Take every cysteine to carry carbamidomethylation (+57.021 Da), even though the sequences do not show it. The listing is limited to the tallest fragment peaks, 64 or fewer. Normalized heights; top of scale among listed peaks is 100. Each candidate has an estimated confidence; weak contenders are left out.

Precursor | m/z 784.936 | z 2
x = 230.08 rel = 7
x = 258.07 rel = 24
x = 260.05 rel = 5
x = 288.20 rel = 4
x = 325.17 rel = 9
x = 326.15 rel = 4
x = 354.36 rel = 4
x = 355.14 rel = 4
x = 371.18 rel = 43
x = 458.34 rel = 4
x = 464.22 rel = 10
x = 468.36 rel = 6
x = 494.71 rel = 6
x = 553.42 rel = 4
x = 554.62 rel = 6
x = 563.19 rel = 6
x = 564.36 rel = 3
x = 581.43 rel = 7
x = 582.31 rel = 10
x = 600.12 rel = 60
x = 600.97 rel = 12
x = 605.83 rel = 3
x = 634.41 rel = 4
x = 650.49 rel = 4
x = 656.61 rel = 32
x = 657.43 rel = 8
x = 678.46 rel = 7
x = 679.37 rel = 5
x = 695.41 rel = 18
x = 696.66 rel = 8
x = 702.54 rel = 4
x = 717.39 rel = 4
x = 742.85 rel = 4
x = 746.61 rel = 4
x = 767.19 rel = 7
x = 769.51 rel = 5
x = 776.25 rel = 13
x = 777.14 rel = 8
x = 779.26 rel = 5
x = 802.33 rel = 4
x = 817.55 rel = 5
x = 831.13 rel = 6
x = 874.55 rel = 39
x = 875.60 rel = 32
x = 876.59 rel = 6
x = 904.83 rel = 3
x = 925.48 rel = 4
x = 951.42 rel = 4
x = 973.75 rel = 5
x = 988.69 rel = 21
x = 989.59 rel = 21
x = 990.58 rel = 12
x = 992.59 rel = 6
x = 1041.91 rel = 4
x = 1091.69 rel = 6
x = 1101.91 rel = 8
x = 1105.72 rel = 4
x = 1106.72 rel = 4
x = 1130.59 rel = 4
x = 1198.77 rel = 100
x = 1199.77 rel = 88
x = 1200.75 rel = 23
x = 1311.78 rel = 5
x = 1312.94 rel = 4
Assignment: WALPINPTLVSMAR (prob. 0.99)
Elemental formula: C72H117N19O18S; Calculated mass: 1567.8545 Da; Intensity explained: 66%; Cleavages seen: 6 of 13; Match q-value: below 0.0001; Organism: Cutibacterium granulosum; Order not fixed by the main ion series: W1-A2, P7-V10, S11-R14
Explained peaks:
230.08  a2
258.07  b2
371.18  b3
464.22  y4
468.36  b4
553.42  a5
581.43  b5
600.12  y11++
656.61  y12++
678.46  b6-NH3
695.41  b6
776.25  precursor-H2O++
874.55  y8
988.69  y9 or b9-H2O
989.59  b9-NH3
990.58  b9-NH3 M+1
1105.72  b10
1198.77  y11
1199.77  y11 M+1
1311.78  y12
1312.94  y12 M+1

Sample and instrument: The origin of the sample is Cutibacterium granulosum DSM 20700. The sample was digested using trypsin. Instrument and fragmentation method: Orbitrap Fusion Lumos, CID. Fragment masses are of low resolution, good to about 0.5 m/z.